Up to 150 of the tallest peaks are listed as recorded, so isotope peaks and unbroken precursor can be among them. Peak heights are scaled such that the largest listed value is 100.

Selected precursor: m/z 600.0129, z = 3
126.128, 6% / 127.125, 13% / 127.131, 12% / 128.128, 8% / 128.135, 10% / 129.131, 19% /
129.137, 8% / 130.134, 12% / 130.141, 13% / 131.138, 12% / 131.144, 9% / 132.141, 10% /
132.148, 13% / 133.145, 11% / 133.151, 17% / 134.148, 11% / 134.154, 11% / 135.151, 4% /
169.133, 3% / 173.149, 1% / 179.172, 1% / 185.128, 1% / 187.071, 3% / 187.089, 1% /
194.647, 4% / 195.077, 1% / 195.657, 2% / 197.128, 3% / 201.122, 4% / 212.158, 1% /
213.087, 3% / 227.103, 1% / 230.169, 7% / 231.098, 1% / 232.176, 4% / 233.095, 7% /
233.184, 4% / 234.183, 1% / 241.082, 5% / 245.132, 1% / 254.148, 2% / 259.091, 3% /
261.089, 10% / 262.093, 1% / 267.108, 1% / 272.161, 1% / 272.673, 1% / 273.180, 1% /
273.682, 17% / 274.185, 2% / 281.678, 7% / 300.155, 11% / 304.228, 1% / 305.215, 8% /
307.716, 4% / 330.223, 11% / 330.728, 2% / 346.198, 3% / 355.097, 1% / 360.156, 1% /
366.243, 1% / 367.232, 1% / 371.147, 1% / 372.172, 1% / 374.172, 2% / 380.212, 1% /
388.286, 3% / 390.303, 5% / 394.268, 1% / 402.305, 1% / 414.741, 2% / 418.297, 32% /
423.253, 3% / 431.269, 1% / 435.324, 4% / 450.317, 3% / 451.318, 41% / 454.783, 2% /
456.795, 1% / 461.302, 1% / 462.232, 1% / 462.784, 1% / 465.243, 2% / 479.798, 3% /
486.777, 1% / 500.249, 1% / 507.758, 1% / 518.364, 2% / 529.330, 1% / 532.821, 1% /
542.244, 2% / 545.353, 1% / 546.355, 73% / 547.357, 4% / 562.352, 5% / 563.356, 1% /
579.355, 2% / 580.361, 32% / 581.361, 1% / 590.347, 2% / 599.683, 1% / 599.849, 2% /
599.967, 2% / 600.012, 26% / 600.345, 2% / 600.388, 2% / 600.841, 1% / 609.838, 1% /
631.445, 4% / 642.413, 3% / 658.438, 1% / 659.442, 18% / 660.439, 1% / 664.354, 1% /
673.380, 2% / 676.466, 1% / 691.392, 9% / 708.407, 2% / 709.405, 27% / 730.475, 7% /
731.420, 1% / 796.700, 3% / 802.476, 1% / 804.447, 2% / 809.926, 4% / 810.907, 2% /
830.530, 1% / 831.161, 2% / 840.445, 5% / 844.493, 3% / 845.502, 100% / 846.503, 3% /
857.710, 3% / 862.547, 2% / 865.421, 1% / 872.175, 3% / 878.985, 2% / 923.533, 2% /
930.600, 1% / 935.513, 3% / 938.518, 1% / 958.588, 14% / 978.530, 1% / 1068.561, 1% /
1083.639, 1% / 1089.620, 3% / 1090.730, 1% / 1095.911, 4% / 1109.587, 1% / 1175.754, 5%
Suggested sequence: (tmtpro)-IQIADLMEEK(tmtpro)
Posterior probability: 0.99
PTMs: a TMTpro tag on the N-terminus and a TMTpro tag on K10; Molecular formula: C67[13C]14H138N14[15N]4O24S; Theoretical neutral mass: 1797.0203 Da; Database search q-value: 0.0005; Observed mass: 1797.017 Da
Ions assigned: 451.318 is y1 | 580.361 is y2 | 709.405 is y3 | 840.445 is y4 | 1068.561 is y6 | 418.297 is b1 | 546.355 is b2 | 659.442 is b3 | 730.475 is b4 | 845.502 is b5 | 958.588 is b6 | 1089.620 is b7 | 562.352 is y2-H2O | 281.678 is y2-H2O²⁺ | 691.392 is y3-H2O | 346.198 is y3-H2O²⁺ | 935.513 is y5-H2O | 529.330 is b2-NH3 | 642.413 is b3-NH3 | 390.303 is a1 | 518.364 is a2 | 631.445 is a3 | 600.012 is precursor³⁺ | 185.128 is internal IA | 187.071 is internal AD | 231.098 is internal EE-CO | 233.095 is internal ME-CO | 241.082 is internal EE-H2O | 245.132 is internal LM | 259.091 is internal EE | 261.089 is internal ME | 300.155 is internal IAD | 360.156 is internal DLM | 374.172 is internal LME | 305.215 is whole tag | 126.128 is reporter | 127.125 is reporter | 127.131 is reporter | 128.128 is reporter | 128.135 is reporter | 129.131 is reporter | 129.137 is reporter | 130.134 is reporter | 130.141 is reporter | 131.138 is reporter | 131.144 is reporter | 132.141 is reporter | 132.148 is reporter | 133.145 is reporter | 133.151 is reporter | 134.148 is reporter | 134.154 is reporter | 135.151 is reporter | 262.093 is internal ME+i | 547.357 is b2+i | 563.356 is y2-H2O+i | 581.361 is y2+i | 600.345 is precursor³⁺+i | 660.439 is b3+i | 846.503 is b5+i

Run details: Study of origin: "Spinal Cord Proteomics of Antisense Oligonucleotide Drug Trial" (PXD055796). The sample derives from Homo sapiens. Recorded for this sample: run type: fraction series; material: spinal cord tissue; extract: high-pH reversed-phase peptide fraction; fraction: 87. The digest was prepared with trypsin. Mass spectrometer Orbitrap Astral, fragmentation HCD.